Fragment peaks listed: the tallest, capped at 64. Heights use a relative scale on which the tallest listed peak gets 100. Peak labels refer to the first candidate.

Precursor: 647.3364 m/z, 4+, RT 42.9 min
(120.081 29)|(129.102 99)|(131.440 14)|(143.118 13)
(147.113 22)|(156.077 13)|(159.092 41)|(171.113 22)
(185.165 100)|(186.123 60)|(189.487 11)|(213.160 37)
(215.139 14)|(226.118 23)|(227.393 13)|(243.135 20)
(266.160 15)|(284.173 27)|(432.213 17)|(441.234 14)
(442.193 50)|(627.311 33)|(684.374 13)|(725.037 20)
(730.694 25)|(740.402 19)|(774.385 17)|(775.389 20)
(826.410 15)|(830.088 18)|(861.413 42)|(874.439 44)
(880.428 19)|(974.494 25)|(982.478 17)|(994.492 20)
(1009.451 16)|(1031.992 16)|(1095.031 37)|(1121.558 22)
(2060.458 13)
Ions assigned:
- y1, 147.113
- y2, 284.173
- y6, 774.385
- y7, 861.413
- y8, 974.494
- y9, 1121.558
- y12^2, 775.389
- y14^2, 874.439
- y16^2, 982.478
- y18^2, 1095.031
- b2, 213.160
- b19^3, 730.694
- y1-18, 129.102
- y2-18, 266.160
- a2, 185.165
- internal-LG-28, 143.118
- internal-LG, 171.113
- internal-GK, 186.123
- internal-TL, 215.139
- internal-PQ, 226.118
- internal-LE, 243.135
- internal-PTLE, 441.234
- internal-PQTD, 442.193
- internal-PTLEW, 627.311
- imm. F, 120.081
- imm. W, 159.092
Peptide candidates:
* VLGKPQTDPTLEWFLSHCHIHK (firm)
PTMs: none
Molecular formula: C119H180N32O31S
Calculated mass: 2585.3213 Da
Explained intensity: 79%
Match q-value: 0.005
Protein's organism: Escherichia coli
Neutral mass: 2585.316 Da

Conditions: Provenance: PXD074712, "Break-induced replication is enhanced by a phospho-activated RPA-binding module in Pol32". Organisms in this study: Escherichia coli and Saccharomyces cerevisiae. Experimental condition: material: recombinant Trx-Pol32 RBM (aa 248-264) fusion protein expressed in E. coli; treatment: in vitro kinase reaction with TAP-tagged Cdc7. The protease used was trypsin. Instrument used: Orbitrap Exploris 480. Fragmentation used: HCD.